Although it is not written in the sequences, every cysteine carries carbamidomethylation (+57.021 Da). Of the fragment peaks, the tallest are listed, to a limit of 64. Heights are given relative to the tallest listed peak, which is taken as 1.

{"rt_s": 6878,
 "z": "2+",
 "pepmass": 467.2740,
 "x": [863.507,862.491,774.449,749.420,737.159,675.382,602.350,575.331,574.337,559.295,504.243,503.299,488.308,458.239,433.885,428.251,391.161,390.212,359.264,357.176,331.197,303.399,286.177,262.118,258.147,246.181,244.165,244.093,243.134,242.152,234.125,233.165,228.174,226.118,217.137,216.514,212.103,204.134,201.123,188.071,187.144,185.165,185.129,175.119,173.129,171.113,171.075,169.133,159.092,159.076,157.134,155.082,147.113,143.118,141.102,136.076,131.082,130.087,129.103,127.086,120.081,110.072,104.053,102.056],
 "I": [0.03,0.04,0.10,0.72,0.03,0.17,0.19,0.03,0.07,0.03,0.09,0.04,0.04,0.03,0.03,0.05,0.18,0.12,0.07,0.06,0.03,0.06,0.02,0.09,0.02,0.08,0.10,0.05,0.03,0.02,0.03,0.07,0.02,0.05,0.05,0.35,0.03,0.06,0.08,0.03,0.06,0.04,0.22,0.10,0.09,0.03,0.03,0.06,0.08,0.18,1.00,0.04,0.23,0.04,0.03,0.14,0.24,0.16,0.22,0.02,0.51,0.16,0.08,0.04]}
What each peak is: 147.11 [y(1)], 246.18 [y(2)], 359.26 [y(3)], 488.31 [y(4)], 602.35 [y(5)], 749.42 [y(6)], 185.13 [b(2)], 129.10 [y(1)-H2O], 130.09 [y(1)-NH3], 157.13 [a(2)], 234.13 [int(FN-CO)], 243.13 [int(EL)], 244.09 [int(NE)], 262.12 [int(FN)], 357.18 [int(NEL)], 391.16 [int(FNE)], 504.24 [int(LFNE)], 102.06 [immonium E], 120.08 [immonium F]
Peptide: ALFNELVK - 99%
Modifications: none
Chemical formula: C44H72N10O12
Monoisotopic mass: 932.5331 Da
Precursor error: +0.4 ppm
Share of listed intensity explained: 56%
Protein: Syntaxin-binding protein 1 (STXBP1, P61764)
Protein positions: 113-120
Taxon: Homo sapiens
Observed mass: 932.533 Da
Cleavage: one end was not made by the enzyme
Order not shown by the fragments: A1-L2

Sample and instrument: The sample was prepared from Homo sapiens. Proteolysis: trypsin. Fragmentation by HCD; spectra measured on Q Exactive HF.